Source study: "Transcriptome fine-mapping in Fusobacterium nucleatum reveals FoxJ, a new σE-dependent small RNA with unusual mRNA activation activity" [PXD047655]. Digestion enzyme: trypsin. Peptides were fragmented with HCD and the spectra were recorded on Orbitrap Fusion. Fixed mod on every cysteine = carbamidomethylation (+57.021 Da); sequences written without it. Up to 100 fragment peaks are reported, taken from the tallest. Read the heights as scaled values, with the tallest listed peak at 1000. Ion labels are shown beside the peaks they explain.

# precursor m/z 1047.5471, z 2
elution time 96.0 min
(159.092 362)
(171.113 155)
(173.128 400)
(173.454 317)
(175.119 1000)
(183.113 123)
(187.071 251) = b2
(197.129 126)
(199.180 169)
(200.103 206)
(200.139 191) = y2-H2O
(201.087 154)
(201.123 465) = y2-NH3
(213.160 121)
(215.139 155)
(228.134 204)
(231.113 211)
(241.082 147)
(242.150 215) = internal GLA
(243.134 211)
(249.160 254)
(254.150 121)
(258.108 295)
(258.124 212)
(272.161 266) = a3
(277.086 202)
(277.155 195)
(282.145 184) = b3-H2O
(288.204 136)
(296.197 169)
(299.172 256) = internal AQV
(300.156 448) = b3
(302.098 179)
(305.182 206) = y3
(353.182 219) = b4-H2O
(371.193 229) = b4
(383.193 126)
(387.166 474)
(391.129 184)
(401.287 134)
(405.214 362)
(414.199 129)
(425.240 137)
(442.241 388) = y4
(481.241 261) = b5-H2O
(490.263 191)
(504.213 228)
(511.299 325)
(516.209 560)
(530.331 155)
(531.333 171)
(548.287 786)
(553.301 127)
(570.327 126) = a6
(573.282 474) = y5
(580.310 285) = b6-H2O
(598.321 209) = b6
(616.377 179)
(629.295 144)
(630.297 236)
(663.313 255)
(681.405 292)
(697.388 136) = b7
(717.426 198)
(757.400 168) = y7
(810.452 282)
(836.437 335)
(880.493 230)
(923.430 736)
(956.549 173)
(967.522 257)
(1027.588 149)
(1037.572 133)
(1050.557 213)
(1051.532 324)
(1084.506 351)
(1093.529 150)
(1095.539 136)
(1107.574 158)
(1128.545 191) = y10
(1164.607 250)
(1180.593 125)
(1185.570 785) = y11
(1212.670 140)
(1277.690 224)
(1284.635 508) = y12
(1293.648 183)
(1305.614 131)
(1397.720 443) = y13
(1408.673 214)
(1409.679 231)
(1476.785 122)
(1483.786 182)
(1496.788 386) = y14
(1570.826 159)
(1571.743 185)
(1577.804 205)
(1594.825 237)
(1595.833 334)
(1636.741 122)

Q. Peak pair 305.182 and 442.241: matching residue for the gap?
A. The residue mass of histidine (H) is 137.059, which matches the gap of 137.059.

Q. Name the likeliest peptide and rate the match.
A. {"EGLAQVVLVGNQEAIMHSAK": "90%"}

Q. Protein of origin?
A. Phosphate acetyltransferase (pta, D5RD20), residues 38 to 57.

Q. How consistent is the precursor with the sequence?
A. The expected m/z is 1047.5542, making the error -6.8 ppm.

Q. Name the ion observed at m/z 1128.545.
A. At m/z 1128.545: y10, corresponding to the last 10 residues (NQEAIMHSAK), charge 1+.